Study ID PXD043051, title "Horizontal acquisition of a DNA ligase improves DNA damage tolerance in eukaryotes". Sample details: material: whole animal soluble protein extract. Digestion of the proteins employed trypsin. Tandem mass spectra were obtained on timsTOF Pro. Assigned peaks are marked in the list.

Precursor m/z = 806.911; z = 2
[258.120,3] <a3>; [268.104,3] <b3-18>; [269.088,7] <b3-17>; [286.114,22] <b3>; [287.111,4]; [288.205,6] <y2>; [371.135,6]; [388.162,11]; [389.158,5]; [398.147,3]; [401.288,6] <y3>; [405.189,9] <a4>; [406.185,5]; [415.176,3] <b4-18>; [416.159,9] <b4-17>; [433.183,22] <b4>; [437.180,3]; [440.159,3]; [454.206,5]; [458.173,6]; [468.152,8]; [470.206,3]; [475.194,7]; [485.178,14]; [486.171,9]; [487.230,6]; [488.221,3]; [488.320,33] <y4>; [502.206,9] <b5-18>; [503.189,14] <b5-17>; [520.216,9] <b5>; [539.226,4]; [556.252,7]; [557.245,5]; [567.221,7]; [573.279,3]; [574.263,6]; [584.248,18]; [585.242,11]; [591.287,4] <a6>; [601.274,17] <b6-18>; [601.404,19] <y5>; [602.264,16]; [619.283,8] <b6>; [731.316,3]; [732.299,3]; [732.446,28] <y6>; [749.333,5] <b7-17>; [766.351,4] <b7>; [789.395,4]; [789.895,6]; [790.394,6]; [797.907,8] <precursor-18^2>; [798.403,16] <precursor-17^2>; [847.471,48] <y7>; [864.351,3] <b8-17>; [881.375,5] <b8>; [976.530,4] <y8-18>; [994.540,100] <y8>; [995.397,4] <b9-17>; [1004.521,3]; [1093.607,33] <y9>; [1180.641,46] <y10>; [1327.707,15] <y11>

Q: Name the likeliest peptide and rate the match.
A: NGNFSVFDMISILR, confident, 99%

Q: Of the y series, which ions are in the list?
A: y2, y3, y4, y5, y6, y7, y8, y9, y10 and y11.

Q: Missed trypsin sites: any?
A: Missed sites: 0.

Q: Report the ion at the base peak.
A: The signal at m/z 994.540 corresponds to y8, namely the last 8 residues (FDMISILR), charge 1+.

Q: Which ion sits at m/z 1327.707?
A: The peak at m/z 1327.707 comes from y11, that is, the last 11 residues (FSVFDMISILR), charge 1+.